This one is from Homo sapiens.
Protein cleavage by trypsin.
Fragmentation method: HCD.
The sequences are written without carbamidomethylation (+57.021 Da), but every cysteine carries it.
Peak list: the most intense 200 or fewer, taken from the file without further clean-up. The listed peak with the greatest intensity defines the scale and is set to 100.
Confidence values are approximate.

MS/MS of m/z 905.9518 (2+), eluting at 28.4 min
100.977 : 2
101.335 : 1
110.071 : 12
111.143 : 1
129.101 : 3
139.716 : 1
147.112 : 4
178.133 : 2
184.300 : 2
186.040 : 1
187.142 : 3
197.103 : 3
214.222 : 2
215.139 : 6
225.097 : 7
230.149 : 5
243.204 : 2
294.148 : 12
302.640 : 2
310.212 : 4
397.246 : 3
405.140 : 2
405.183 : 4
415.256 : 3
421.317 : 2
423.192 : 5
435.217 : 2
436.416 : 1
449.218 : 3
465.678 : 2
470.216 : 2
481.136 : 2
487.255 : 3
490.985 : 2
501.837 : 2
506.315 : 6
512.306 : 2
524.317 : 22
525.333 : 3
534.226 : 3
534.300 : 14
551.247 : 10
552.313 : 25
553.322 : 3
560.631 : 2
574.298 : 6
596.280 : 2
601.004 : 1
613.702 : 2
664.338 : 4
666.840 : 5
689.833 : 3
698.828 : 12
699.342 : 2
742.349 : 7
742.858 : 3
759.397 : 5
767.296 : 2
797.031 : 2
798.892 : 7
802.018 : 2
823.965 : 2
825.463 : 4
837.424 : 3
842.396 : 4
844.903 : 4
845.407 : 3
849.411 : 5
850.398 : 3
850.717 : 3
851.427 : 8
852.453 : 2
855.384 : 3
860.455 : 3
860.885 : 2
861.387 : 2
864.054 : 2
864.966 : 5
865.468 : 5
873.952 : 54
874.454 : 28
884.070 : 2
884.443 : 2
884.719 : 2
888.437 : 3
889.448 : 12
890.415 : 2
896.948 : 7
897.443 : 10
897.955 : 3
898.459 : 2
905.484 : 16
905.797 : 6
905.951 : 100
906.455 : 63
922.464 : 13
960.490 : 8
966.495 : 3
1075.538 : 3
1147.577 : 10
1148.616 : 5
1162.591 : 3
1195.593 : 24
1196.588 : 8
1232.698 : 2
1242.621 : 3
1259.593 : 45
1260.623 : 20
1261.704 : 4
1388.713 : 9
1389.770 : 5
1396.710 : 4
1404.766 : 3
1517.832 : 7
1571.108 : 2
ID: LTLSHPSDAPQIQEM[+15.9949]K [0.99]
Modified residues: oxidation on M15
Monoisotopic mass: 1809.8931 Da
Mass error: -2.2 ppm
Organism: Homo sapiens
Neutral mass: 1809.889 Da
Ions assigned:
Imm-H	110.071
y1-H2O	129.101
y1	147.112
a2	187.142
int(SH-CO)	197.103
b2	215.139
int(SH)	225.097
y2-CH4SO	230.149
y2	294.148
b3-H2O	310.212
b4-H2O	397.246
y3-H2O	405.183
b4	415.256
y3	423.192
y4-CH4SO	487.255
a5	524.317
y4-NH3	534.226
b5-H2O	534.300
y4	551.247
b5	552.313
b11^2+	574.298
y5	664.338
y12-H2O^2+	689.833
y12^2+	698.828
y13^2+	742.349
b14^2+	759.397
y14^2+	798.892
y15^2+	849.411
b8	851.427
parent-CH4SO^2+	873.952
parent-CH4SO^2+ isotope	874.454
y7	889.448
parent-H2O^2+	896.948
parent-NH3^2+	897.443
parent^2+	905.951
parent^2+ isotope	906.455
b9	922.464
y8	960.490
b11	1147.577
y11-CH4SO	1195.593
y11-CH4SO isotope	1196.588
y11	1259.593
b13	1388.713